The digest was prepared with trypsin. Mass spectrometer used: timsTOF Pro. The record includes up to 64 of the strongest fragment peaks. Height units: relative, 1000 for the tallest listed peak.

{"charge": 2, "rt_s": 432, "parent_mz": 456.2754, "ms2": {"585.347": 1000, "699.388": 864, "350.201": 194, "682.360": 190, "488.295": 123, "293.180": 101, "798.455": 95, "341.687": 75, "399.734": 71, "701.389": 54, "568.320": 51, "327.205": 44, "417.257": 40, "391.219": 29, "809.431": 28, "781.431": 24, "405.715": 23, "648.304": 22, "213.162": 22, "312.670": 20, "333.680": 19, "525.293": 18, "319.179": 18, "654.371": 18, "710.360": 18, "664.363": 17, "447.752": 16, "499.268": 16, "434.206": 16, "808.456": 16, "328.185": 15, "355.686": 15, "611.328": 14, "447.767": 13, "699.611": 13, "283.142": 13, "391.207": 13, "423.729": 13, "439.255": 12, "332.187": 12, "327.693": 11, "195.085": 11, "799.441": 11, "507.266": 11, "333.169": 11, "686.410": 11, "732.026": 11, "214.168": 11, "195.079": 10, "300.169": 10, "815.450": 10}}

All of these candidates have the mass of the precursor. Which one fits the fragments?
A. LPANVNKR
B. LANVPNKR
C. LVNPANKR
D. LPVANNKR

The peptide is LVNPANKR (C).

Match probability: 0.99
Peak labels: 417.257: y3 +NKR, 488.295: y4 +A, 585.347: y5 +P, 293.180: y5^2+, 699.388: y6 +N, 350.201: y6^2+, 798.455: y7 +V, 399.734: y7^2+, 213.162: b2 +LV, 327.205: b3 +N, 568.320: y5-NH3, 682.360: y6-NH3, 341.687: y6-NH3^2+, 781.431: y7-NH3, 391.219: y7-NH3^2+, 447.767: precursor-NH3^2+, 283.142: internal NPA